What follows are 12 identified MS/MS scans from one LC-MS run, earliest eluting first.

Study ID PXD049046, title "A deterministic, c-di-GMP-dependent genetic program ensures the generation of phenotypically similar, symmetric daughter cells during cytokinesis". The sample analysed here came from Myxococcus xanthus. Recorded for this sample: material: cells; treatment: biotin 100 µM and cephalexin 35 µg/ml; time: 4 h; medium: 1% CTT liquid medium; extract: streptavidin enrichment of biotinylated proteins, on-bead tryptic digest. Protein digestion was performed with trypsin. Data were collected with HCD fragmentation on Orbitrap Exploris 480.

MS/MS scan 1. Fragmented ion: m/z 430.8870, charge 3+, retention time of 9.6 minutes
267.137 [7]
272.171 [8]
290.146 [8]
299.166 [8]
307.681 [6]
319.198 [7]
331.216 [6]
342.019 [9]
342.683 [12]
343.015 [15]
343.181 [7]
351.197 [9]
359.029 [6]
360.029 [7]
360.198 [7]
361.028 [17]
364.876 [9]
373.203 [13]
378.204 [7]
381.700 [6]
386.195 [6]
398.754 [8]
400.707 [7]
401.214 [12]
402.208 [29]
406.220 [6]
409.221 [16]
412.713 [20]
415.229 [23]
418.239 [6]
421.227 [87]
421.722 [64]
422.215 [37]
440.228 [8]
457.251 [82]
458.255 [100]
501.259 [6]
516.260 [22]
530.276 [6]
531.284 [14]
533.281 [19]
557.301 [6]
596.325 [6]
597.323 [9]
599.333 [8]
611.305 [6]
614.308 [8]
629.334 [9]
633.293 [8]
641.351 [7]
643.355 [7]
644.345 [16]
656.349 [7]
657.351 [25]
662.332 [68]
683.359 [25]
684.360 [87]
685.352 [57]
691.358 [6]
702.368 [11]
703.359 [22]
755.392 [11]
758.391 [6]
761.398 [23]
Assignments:
267.14	y4++
290.15	y2
401.21	y3-NH3
418.24	y3
501.26	b8++
516.26	b4
629.33	b5
758.39	b6
Candidate: VREMIEDKDR - 0.90
Formula: C52H91N17O19S | Precursor mass error: -0.5 ppm | Intensity explained: 6% | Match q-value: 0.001 | Measured neutral mass: 1289.639 Da

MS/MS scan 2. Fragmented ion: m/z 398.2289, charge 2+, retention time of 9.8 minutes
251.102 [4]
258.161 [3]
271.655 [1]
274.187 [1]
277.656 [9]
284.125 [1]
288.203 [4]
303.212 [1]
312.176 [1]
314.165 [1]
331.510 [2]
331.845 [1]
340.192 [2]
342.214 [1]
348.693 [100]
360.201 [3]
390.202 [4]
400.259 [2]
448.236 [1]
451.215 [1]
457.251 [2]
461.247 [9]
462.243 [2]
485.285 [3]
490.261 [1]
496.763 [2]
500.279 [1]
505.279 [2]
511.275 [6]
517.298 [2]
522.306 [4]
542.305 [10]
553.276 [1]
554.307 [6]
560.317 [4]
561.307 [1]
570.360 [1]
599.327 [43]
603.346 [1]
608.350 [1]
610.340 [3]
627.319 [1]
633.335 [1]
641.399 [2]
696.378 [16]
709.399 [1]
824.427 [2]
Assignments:
271.66	y5++
274.19	y2
348.69	y7++
485.29	y4
542.31	y5
599.33	y6
696.38	y7
Candidate: VPGGPNVR - 0.99
Formula: C34H58N12O10 | Precursor mass error: +4.2 ppm | Intensity explained: 64% | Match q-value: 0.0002 | Measured neutral mass: 794.443 Da

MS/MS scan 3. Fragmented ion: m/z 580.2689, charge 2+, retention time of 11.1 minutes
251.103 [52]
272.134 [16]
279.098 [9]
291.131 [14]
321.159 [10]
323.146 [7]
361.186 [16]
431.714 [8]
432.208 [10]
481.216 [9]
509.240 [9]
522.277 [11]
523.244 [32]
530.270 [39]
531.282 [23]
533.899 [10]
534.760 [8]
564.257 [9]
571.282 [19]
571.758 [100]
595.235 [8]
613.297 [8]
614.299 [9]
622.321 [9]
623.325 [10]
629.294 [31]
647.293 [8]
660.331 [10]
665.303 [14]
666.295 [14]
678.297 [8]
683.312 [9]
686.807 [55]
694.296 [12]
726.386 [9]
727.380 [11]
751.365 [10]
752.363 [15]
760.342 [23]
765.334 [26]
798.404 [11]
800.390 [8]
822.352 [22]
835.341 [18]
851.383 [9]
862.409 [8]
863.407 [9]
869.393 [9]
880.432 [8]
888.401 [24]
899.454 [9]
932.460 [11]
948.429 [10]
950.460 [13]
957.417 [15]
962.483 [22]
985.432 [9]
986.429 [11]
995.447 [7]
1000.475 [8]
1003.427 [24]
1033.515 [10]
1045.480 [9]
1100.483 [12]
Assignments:
272.13	b2
321.16	y2-NH3
571.76	precursor-NH3++
595.24	b4
694.30	b5
822.35	b6
888.40	y6
1003.43	y7
Candidate: RDYC[Carbamidomethyl]VQYR - 0.99
Formula: C49H74N16O15S | Precursor mass error: -0.7 ppm | Intensity explained: 22% | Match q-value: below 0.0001 | Measured neutral mass: 1158.523 Da

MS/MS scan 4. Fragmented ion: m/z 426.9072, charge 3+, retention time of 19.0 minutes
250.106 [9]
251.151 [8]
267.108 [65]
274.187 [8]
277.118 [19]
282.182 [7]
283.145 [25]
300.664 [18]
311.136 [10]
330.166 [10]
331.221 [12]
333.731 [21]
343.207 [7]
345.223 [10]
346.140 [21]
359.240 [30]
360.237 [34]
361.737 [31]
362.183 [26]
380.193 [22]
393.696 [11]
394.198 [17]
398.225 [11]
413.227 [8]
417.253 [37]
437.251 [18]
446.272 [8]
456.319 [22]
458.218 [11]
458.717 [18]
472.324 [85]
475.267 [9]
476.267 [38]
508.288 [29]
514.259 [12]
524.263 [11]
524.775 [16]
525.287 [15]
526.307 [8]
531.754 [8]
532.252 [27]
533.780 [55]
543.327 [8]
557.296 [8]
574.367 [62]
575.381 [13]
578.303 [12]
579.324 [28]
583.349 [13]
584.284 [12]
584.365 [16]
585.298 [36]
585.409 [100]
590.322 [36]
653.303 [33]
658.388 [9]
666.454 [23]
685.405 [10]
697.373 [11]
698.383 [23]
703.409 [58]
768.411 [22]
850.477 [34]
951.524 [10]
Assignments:
330.17	int. LDT
343.21	y3-NH3
360.24	y3
476.27	y8++
524.78	y9-H2O++
533.78	y9++
574.37	y5
590.32	y10++
685.41	y6-H2O
703.41	y6
850.48	y7
951.52	y8
Candidate: VLDTFETIGRK - 0.99
Formula: C57H95N15O18 | Precursor mass error: +1.4 ppm | Intensity explained: 26% | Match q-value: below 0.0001 | Measured neutral mass: 1277.700 Da
Probable co-eluting peptide: EHILLAR, charge 2, m/z 426.26; its peaks: b2 267.11, y3 359.24, b3 380.19, y4 472.32, y5 585.41

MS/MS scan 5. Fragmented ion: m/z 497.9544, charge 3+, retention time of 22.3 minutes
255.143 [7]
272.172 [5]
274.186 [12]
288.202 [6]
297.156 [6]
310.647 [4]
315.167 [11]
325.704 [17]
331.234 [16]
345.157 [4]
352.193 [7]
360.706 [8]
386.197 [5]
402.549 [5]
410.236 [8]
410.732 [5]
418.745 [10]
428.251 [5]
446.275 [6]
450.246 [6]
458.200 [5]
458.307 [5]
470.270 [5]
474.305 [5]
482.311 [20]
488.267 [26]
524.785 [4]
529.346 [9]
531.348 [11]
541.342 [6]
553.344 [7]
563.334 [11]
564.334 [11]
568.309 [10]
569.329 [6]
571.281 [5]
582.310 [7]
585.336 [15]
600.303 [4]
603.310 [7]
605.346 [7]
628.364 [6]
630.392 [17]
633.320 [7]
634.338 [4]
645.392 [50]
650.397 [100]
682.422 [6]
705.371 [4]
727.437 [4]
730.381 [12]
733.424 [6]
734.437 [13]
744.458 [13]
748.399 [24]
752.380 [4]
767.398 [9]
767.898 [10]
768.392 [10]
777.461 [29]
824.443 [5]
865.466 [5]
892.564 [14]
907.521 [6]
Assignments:
297.16	int. NSI-H2O
315.17	int. NSI
331.23	y3
428.25	int. NSIL
531.35	y5
568.31	b6-NH3
585.34	b6
628.36	y6-NH3
645.39	y6
727.44	y7-NH3
730.38	b7-H2O
744.46	y7
748.40	b7
907.52	y8
Candidate: GKITGQYVNSILAK - 0.90
Formula: C67H114N18O20 | Precursor mass error: -2.9 ppm | Intensity explained: 27% | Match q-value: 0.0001 | Organism: Myxococcus xanthus | Measured neutral mass: 1490.841 Da

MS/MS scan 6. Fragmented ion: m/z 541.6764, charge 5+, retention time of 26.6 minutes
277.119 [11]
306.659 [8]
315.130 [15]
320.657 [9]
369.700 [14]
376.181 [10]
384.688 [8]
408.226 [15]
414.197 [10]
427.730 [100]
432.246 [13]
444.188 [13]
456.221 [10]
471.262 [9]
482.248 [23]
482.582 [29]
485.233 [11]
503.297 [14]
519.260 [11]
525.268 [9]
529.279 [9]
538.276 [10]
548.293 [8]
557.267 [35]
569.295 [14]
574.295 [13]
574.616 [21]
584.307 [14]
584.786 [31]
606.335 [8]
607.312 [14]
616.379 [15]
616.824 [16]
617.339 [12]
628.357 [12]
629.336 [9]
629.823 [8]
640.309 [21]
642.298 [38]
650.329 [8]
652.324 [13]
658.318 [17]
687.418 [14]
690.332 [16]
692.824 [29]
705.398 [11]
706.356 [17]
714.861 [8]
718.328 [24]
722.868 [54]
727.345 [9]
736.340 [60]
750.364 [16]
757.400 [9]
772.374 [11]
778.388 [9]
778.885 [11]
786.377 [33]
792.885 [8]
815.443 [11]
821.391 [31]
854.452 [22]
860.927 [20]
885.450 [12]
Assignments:
320.66	b6-H2O++
384.69	b7-H2O++
444.19	b4
482.25	y14+++
482.58	y14+++ M+1
503.30	y5
525.27	y15+++
529.28	a5
538.28	precursor-NH3^5
548.29	y11++
557.27	b5
574.30	y16+++
607.31	y17+++
616.38	y6
616.82	y12++
640.31	b6-H2O
658.32	b6
687.42	y7
722.87	y14++
778.39	y15-H2O++
778.89	y15-NH3++
786.38	b7
860.93	y16++
885.45	b8
Candidate: DRDGLTQVVFEPDHAEAHALAGSLR - 0.99
Formula: C116H182N36O39 | Precursor mass error: +3.4 ppm | Intensity explained: 37% | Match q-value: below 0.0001 | Organism: Myxococcus xanthus | Measured neutral mass: 2703.346 Da

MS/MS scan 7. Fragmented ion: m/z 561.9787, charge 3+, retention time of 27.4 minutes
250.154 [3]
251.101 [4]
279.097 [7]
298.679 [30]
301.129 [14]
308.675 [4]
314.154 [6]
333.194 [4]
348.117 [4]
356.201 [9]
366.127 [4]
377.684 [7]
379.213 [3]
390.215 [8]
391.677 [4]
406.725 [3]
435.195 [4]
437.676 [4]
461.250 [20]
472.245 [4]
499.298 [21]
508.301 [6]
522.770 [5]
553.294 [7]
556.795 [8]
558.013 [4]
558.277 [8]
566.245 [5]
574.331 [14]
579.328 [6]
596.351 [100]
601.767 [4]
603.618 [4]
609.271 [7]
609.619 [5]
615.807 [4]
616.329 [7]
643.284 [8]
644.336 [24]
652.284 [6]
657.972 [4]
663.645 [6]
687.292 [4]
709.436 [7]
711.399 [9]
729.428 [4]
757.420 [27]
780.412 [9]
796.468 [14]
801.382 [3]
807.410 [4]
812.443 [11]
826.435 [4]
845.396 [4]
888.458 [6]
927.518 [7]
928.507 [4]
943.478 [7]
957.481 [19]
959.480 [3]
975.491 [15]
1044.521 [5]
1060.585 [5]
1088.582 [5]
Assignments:
250.15	y4++
298.68	y5++
314.15	b6-NH3++
379.21	b7++
499.30	y4
579.33	y5-NH3
596.35	y5
644.34	b6
709.44	y6
729.43	a7
757.42	b7
796.47	y7
888.46	b8
927.52	y8
957.48	b9-H2O
975.49	b9
1060.59	a10
1088.58	b10
Candidate: GRTESILMSLPPQVR - 0.90
Formula: C72H126N22O22S | Precursor mass error: +0.3 ppm | Intensity explained: 52% | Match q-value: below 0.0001 | Organism: Myxococcus xanthus | Measured neutral mass: 1682.914 Da
Probable co-eluting peptide: GSIYHSHSFDATMTHIAGWK, charge 4, m/z 562.27; its peaks: y2 333.19, y3 390.22, y4 461.25, y5 574.33, y7 812.44, y8 943.48

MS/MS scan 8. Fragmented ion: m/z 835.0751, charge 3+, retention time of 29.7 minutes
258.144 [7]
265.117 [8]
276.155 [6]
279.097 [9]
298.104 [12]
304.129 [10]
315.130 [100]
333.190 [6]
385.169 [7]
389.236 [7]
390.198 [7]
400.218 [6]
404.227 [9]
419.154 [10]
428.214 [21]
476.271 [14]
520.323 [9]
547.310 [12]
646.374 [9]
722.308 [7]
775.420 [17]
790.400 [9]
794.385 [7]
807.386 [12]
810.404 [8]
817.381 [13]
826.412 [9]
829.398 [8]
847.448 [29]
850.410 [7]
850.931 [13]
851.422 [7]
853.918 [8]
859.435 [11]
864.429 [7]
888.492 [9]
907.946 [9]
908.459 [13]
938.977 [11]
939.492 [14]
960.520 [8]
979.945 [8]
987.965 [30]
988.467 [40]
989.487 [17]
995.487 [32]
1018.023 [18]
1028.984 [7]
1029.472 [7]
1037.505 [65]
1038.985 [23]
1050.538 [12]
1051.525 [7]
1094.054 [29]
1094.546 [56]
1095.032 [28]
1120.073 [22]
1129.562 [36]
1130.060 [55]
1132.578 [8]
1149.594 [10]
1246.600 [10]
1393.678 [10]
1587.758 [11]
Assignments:
258.14	y2-H2O
265.12	b2
276.16	y2
304.13	b3-H2O
389.24	y3
829.40	precursor-NH3+++
853.92	y16++
938.98	y18++
1018.02	y20++
1120.07	y22++
Candidate: YTGFGTGIC[Carbamidomethyl]QGKSC[Carbamidomethyl]TAAVAALLEK - 0.90
Formula: C108H175N29O35S2 | Precursor mass error: -8.5 ppm | Intensity explained: 10% | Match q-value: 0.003 | Organism: Myxococcus xanthus | Measured neutral mass: 2502.203 Da
Probable co-eluting peptide: DQAIVC[Carbamidomethyl]NIGHFDNEIEVASLEK, charge 3, m/z 834.40; its peaks: b3 315.13, b4 428.21, y4 476.27, y5 547.31, y6 646.37, y7 775.42, y12 1393.68, y14 1587.76

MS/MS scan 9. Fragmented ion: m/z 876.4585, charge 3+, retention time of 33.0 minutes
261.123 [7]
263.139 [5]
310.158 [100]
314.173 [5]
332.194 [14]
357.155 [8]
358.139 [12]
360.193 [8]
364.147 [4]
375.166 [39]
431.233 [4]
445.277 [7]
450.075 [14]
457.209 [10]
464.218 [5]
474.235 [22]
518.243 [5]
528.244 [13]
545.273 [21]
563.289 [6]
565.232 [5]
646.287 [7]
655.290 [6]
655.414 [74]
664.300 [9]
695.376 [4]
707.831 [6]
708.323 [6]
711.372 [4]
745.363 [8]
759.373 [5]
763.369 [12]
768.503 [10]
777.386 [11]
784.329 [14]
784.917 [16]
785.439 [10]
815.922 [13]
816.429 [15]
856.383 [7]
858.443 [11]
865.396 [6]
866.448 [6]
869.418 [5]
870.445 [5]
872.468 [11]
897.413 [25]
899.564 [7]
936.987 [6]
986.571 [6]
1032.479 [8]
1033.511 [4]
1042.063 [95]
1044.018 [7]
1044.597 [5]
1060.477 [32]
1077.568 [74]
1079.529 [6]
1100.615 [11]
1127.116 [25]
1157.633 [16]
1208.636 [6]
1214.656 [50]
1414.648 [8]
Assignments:
357.16	b3-H2O
358.14	b3-NH3
360.19	int. PYV
375.17	b3
457.21	b4-NH3
474.24	b4
528.24	b5-NH3
545.27	b5
815.92	y13++
816.43	y13++ M+1
866.45	b8-H2O
870.45	precursor-H2O+++
872.47	y14++
936.99	y15++
1042.06	y17++
1077.57	y18++
1127.12	y19++
1208.64	y20++
Candidate: NPYVAPIELPLPTEEERLEYVR - 0.90
Formula: C120H187N29O37 | Precursor mass error: -4.0 ppm | Intensity explained: 39% | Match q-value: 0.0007 | Measured neutral mass: 2626.354 Da

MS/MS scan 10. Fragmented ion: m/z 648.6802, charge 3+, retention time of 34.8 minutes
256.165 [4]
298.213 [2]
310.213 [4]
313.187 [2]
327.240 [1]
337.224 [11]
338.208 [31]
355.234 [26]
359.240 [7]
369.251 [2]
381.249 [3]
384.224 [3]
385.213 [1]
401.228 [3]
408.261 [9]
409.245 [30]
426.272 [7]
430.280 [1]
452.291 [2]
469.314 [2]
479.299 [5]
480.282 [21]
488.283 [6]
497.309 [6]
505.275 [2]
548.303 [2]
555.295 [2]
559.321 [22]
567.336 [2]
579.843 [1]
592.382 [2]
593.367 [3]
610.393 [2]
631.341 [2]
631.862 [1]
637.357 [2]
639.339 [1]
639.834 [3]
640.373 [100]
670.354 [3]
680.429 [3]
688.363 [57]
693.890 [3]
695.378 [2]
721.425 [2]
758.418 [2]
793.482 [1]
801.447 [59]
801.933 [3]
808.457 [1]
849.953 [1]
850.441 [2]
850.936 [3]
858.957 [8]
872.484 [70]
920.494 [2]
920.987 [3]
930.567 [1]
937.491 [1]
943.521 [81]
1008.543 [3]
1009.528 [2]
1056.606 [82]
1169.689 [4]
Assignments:
359.24	y3
430.28	y4
567.34	y5
579.84	y10++
637.36	y11++
680.43	y6
693.89	y12++
758.42	y13++
801.93	y14++
849.95	y15-H2O++
850.44	y15-NH3++
850.94	y15-NH3++ M+1
858.96	y15++
930.57	y8
Candidate: NLNSELDLDHIIHAALR - 0.90
Formula: C84H138N26O27 | Precursor mass error: -1.9 ppm | Intensity explained: 6% | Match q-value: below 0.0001 | Organism: Myxococcus xanthus | Measured neutral mass: 1943.019 Da

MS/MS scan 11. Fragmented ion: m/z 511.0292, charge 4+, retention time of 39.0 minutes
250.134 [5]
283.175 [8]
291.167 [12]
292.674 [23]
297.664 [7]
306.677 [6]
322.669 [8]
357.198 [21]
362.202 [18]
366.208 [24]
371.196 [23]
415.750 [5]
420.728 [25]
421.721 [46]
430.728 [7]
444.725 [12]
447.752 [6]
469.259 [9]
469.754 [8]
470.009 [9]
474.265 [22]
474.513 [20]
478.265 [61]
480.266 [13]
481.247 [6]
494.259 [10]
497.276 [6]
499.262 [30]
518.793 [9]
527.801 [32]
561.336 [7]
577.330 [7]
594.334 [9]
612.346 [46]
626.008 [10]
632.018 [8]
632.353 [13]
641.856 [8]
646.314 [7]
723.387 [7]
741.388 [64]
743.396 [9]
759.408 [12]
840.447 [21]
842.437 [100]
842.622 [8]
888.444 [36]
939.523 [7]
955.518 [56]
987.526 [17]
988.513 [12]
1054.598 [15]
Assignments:
250.13	y5++
283.18	int. PGK
291.17	y3
306.68	y6++
362.20	y4
371.20	y7++
421.72	y8++
444.73	b8++
469.26	y9-H2O++
469.75	y9-NH3++
474.27	y18++++
474.51	y18++++ M+1
478.27	y9++
481.25	y5-H2O
494.26	b9++
499.26	y5
518.79	y10-H2O++
527.80	y10++
577.33	y11++
594.33	y6-H2O
612.35	y6
632.02	y18+++
632.35	y18+++ M+1
641.86	y12++
646.31	b6
723.39	y7-H2O
741.39	y7
759.41	b7
840.45	b15++
842.44	y8
888.44	b8
955.52	y9
987.53	b9
1054.60	y10
Candidate: FPGKDTLEVVLTELHAGSK - 0.99
Formula: C92H149N23O29 | Precursor mass error: -0.7 ppm | Intensity explained: 79% | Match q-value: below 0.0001 | Organism: Myxococcus xanthus | Measured neutral mass: 2040.088 Da

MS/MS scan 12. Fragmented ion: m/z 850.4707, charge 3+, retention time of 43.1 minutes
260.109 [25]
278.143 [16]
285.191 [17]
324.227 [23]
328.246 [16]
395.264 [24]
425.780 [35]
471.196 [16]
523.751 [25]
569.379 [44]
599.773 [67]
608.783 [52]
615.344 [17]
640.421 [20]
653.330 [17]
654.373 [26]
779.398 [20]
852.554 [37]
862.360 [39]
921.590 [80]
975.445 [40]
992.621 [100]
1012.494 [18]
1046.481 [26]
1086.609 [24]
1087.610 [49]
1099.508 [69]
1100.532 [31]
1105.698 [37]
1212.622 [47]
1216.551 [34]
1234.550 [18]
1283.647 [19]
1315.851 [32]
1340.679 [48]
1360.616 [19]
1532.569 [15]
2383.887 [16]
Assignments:
260.11	b2
285.19	y5++
324.23	int. PLI
395.26	int. PLIA
425.78	y8++
569.38	y5
640.42	y6
862.36	b8
921.59	y9
975.45	b9
992.62	y10
1046.48	b10
1105.70	y11
1216.55	b12-H2O
1234.55	b12
1315.85	y13
Candidate: MQSESLADIATSPLIAAPLAPLLAR - 0.90
Formula: C113H193N29O35S | Precursor mass error: -1.3 ppm | Intensity explained: 47% | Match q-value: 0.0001 | Organism: Myxococcus xanthus | Measured neutral mass: 2548.390 Da